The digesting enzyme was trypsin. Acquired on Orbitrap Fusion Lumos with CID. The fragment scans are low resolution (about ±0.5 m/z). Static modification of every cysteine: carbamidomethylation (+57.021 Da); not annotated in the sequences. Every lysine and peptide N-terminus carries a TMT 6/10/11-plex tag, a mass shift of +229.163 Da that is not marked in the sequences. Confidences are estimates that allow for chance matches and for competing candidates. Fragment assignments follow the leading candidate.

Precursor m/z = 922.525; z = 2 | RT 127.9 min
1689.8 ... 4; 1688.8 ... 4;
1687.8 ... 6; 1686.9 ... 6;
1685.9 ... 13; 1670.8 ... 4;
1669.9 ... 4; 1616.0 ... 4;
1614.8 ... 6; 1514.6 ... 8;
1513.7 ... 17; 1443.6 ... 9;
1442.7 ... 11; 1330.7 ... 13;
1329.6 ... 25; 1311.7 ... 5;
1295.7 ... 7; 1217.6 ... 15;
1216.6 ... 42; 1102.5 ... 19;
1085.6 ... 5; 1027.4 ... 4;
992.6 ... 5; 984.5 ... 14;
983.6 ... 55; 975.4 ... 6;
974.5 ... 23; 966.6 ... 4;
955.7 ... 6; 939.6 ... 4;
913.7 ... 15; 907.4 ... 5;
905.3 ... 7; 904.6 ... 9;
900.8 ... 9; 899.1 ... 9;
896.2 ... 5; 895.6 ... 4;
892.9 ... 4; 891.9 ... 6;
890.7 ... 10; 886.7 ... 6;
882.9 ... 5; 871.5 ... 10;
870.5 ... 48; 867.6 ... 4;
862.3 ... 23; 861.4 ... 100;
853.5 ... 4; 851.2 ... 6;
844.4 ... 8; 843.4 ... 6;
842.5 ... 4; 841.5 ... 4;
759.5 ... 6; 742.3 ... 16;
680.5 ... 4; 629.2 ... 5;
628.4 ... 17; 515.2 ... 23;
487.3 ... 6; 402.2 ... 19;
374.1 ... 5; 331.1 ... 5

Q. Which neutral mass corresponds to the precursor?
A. M = (m/z − 1.00728) × 2 = 1843.035 Da.

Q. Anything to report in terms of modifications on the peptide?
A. No reportable modification.

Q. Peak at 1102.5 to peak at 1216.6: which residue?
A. The match is asparagine (N): gap 114.1, residue mass 114.0.

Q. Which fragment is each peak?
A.
mz,ion
861.4,y(8)
983.6,b(7)
870.5,b(6)
1216.6,y(11)
1329.6,y(12)
974.5,y(9)
515.2,b(3)
862.3,y(8) 13C
1102.5,y(10)
402.2,b(2)
628.4,b(4)
1513.7,y(14)
742.3,b(5)
1217.6,y(11) 13C
913.7,precursor-18^2
984.5,b(7) 13C
1330.7,y(12) 13C
1442.7,y(13)
871.5,b(6) 13C
1443.6,y(13) 13C
1514.6,y(14) 13C
844.4,y(8)-17
1295.7,b(10)
975.4,y(9) 13C
843.4,y(8)-18
487.3,a(3)
331.1,b(1)
1311.7,y(12)-18
842.5,a(6)
966.6,b(7)-17
853.5,b(6)-17
1670.8,b(14) 13C
1669.9,b(14)

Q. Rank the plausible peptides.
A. TAILNQIPSQSSSIR
Confidence: 99%

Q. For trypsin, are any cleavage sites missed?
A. The peptide contains none.

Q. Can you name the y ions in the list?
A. y8, y9, y10, y11, y12, y13 and y14.

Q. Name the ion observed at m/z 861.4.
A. The peak at m/z 861.4 comes from y(8), that is, the last 8 residues (PSQSSSIR), charge 1+.